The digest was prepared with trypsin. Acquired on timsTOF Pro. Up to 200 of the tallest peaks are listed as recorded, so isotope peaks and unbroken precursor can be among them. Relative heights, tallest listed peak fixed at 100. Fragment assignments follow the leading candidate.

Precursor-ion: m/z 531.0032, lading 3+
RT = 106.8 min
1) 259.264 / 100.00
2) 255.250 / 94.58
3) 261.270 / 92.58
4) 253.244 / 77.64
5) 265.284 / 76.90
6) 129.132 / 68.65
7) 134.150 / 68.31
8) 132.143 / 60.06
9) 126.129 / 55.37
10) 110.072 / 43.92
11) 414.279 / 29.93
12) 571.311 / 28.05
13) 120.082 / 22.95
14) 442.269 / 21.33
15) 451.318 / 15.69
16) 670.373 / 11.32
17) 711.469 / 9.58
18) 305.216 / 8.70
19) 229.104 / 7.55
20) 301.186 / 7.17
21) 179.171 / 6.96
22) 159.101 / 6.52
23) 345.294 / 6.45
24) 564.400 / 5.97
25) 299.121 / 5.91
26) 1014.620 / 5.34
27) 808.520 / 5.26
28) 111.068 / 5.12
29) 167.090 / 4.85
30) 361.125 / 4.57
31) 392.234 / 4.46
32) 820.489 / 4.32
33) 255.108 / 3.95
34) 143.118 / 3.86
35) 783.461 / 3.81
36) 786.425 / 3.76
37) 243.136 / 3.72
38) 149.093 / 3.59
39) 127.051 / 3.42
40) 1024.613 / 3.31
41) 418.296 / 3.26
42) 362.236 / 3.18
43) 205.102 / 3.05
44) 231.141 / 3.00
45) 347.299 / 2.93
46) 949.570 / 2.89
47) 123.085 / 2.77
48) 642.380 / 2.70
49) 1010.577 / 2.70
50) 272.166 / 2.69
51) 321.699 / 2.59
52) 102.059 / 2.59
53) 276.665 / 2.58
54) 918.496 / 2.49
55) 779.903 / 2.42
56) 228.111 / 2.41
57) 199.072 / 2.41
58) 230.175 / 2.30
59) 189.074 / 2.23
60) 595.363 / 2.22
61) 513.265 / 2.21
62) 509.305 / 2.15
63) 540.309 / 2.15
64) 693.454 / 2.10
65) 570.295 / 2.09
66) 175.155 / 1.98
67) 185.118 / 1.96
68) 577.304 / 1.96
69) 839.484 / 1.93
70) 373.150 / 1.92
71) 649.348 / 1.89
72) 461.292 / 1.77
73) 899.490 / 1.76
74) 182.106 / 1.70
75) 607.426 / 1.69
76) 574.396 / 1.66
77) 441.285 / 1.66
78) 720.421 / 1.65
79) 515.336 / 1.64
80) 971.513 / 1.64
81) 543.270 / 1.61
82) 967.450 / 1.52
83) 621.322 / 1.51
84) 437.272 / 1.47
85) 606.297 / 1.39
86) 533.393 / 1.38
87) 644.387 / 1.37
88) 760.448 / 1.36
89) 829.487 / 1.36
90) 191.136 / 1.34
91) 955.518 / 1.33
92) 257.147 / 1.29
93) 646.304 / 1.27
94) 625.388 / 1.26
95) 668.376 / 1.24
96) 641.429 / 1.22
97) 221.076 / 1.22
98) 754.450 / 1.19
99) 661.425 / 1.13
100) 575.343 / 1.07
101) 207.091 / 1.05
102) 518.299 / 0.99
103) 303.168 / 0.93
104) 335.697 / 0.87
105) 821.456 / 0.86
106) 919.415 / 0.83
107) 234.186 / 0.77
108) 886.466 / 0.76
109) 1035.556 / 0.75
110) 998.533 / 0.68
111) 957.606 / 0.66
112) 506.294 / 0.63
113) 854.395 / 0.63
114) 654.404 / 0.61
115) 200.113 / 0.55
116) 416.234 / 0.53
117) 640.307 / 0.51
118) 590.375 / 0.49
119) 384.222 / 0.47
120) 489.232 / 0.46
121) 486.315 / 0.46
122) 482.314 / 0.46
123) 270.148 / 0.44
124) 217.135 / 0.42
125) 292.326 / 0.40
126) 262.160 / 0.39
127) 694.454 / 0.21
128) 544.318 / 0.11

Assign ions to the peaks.
451.318,y1 +K[+304.2071]
564.400,y2 +I
711.469,y3 +F
808.520,y4 +P
442.269,b1 +[+304.2071]-H
571.311,b2 +E
670.373,b3 +V
335.697,b3++
783.461,b4 +L
392.234,b4++
693.454,y3-H2O
414.279,a1
642.380,a3
110.072,imm(H)
120.082,imm(F)
126.129,tag reporter
129.132,tag reporter
132.143,tag reporter
134.150,tag reporter
694.454,y3-H2O M+1

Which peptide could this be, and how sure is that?
[+304.2071]-HEVLPFIK[+304.2071] (very high)

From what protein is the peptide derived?
Heterogeneous nuclear ribonucleoprotein L-like isoform X3 (Hnrnpll, A0A9J7GE43), residues 534 to 541; it is shared, with other genes numbering 2.

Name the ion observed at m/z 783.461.
m/z 783.461 corresponds to b4, i.e. the first 4 residues (HEVL), charge 1+.

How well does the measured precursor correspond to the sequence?
Using the theoretical m/z of 531.0003, one obtains an error of +5.5 ppm.